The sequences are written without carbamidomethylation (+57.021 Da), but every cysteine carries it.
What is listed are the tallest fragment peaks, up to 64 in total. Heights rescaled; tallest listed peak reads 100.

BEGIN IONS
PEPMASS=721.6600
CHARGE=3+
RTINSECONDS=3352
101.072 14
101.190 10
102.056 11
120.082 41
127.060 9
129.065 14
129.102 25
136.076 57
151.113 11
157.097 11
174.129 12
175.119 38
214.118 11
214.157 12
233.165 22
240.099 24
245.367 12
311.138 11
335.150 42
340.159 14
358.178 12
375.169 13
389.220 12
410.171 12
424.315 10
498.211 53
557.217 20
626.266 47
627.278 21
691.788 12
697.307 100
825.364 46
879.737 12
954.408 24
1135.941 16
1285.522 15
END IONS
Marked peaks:
175.12: y1 +R
335.15: y2 +C
498.21: y3 +Y
626.27: y4 +Q
697.31: y5 +A
825.36: y6 +Q
954.41: y7 +E
389.22: b3 +FIQ
233.17: a2
557.22: int(PSGGEE)
101.07: Imm-Q
102.06: Imm-E
120.08: Imm-F
136.08: Imm-Y
Suggested sequence: FIQQTYPSGGEEQAQYCR as its M+1 isotope
Conf.: good, 90%
PTMs: only the fixed ones | Monoisotopic mass: 2160.9535 Da | Explained intensity: 64% | Source protein: Programmed cell death 6-interacting protein (PDCD6IP, Q8WUM4) | Location: 24-41 | Species: Homo sapiens

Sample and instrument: The biological material was derived from Homo sapiens. Recorded for this sample: material: peripheral blood mononuclear cells; treatment: inflammatory stimulation plus dexamethasone; extract: cytoplasmic proteins. Digested with trypsin. Fragmented using HCD.